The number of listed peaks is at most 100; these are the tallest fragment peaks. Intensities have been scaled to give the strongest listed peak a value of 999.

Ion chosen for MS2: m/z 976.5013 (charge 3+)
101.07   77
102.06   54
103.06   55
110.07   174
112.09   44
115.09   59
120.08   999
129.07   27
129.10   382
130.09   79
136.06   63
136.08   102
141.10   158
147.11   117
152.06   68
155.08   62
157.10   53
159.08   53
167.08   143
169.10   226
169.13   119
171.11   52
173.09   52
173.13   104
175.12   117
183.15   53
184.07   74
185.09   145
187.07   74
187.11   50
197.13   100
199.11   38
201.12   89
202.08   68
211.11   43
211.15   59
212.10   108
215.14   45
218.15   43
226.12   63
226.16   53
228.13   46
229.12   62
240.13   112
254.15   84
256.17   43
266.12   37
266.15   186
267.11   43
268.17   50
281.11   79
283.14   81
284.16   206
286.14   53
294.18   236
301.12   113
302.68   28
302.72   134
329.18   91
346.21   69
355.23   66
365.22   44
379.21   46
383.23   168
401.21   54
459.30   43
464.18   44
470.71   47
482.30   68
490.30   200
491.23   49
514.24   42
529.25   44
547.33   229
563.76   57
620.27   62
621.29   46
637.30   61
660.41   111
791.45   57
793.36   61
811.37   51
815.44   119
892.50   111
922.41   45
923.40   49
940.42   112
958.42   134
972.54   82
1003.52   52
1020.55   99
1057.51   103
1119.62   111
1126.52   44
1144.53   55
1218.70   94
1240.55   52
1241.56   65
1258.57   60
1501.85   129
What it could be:
1) QLHEESSFVSNPAPSVVVQTMLGPVFK: 99%
Formula: C132H207N33O40S
Precursor mass error: -2.7 ppm
Cleavages seen: 19 of 26
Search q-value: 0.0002
Protein: Woronin body major protein (hex-1, P87252)
Location: 78-104
Observed mass: 2926.482 Da
Order taken from the database: Q1-H3, P12-A13, P14-V16
Assignments: 101.07 [a1], 102.06 [E immonium], 110.07 [H immonium], 120.08 [F immonium], 129.10 [y1-H2O], 130.09 [y1-NH3], 141.10 [int(PA-CO)], 147.11 [y1], 155.08 [int(GP)], 157.10 [int(PS-CO)], 167.08 [int(PS-H2O)], 169.10 [int(PA)], 171.11 [int(LG)], 184.07 [int(SN-H2O)], 185.09 [int(PS)], 187.11 [int(VS)], 197.13 [y3²⁺], 202.08 [int(SN)], 212.10 [int(NP)], 228.13 [int(VQ)], 254.15 [int(GPV)], 266.15 [int(PAP)], 267.11 [int(HE)], 268.17 [int(LGP)], 283.14 [int(NPA)], 284.16 [int(PSV)], 294.18 [y2], 329.18 [int(VQT)], 379.21 [b3], 383.23 [int(PSVV)], 470.71 [b8-H2O²⁺], 482.30 [int(PSVVV)], 490.30 [y4], 491.23 [b4-NH3], 529.25 [b9²⁺], 547.33 [y5], 563.76 [b10-H2O²⁺], 620.27 [b5-NH3], 637.30 [b5], 660.41 [y6], 791.45 [y7], 793.36 [b7-H2O], 811.37 [b7], 892.50 [y8], 940.42 [b8-H2O], 958.42 [b8], 1003.52 [y9-NH3], 1020.55 [y9], 1119.62 [y10], 1126.52 [b10-H2O], 1144.53 [b10], 1218.70 [y11], 1240.55 [b11-H2O], 1241.56 [b11-NH3], 1258.57 [b11], 1501.85 [y14]

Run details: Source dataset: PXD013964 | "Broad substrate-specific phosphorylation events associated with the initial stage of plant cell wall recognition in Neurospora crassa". Organism: Neurospora crassa. Experimental condition: strain: FGSC 2489; genotype: wild type; medium: Vogel's salts, pre-grown on 2% sucrose; treatment: glucomannodextrins; dose: 2 mM; time: 2 minute; extract: IMAC phosphopeptide enrichment. For digestion, trypsin was used. The data come from Q Exactive.